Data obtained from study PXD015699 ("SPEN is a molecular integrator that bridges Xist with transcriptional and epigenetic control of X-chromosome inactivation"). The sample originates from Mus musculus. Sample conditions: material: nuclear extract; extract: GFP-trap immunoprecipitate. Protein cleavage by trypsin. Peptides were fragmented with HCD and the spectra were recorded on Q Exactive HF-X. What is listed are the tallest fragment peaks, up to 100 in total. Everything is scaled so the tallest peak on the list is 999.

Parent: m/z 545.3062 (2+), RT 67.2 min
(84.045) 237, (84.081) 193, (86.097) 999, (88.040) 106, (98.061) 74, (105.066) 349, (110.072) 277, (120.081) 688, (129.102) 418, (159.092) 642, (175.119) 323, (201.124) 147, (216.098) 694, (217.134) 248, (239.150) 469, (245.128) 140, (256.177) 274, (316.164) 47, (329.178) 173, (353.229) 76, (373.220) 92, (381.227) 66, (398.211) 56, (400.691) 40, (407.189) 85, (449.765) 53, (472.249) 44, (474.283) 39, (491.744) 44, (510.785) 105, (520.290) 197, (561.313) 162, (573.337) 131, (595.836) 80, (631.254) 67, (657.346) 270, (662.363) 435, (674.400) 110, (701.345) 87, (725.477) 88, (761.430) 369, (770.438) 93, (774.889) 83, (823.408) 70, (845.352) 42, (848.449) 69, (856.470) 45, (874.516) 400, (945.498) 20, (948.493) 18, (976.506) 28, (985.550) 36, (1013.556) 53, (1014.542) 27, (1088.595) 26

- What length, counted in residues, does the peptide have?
  A total of 9 residues.

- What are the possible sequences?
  {"SQLSLSWLR": "99%"}

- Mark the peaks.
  {"immonium L/I": 86.097, "b(2)": 216.098, "immonium W": 159.092, "y(7)": 874.516, "y(6)": 761.430, "y(1)": 175.119, "immonium Q-NH3": 84.045, "y(4)": 561.313, "y(5)": 674.400, "y(3)": 474.283, "y(8)-NH3": 985.550}

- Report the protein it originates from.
  Nuclear exosome regulator NRDE2 (Nrde2, Q80XC6), residues 739 to 747.

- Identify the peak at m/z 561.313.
  The identity of the m/z 561.313 peak is y(4): the last 4 residues (SWLR), charge 1+.